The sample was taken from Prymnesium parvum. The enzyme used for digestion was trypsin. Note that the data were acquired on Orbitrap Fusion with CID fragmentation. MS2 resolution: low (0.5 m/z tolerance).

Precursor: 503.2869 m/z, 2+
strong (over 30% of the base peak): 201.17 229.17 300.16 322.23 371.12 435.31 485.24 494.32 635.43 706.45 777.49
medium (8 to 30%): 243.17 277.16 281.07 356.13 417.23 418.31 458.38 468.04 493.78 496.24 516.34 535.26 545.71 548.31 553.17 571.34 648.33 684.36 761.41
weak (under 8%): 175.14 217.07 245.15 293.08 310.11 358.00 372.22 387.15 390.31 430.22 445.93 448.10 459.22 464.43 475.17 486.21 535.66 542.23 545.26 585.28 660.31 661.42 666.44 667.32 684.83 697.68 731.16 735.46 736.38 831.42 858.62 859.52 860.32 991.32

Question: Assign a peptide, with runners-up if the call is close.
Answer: DLAASILFR (high)

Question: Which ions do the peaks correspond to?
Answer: 777.49 is y7, 322.23 is y2, 706.45 is y6, 635.43 is y5, 229.17 is b2, 494.32 is prec-H2O^2+, 300.16 is b3, 201.17 is a2, 435.31 is y3, 371.12 is b4, 684.36 is b7, 458.38 is b5, 548.31 is y4, 417.23 is y3-H2O, 571.34 is b6, 175.14 is y1, 831.42 is b8, 445.93 is y8^2+, 666.44 is b7-H2O, 372.22 is b4 M+1, 459.22 is b5 M+1, 430.22 is a5

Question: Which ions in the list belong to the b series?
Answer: b2, b3, b4, b5, b6, b7 and b8.

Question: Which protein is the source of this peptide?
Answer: diacylglycerol O-acyltransferase (AB1Y20_010159, A0AB34K756), residues 109 to 117.

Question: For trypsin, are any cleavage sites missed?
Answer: Missed sites: 0.

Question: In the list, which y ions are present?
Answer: y1, y2, y3, y4, y5, y6, y7 and y8.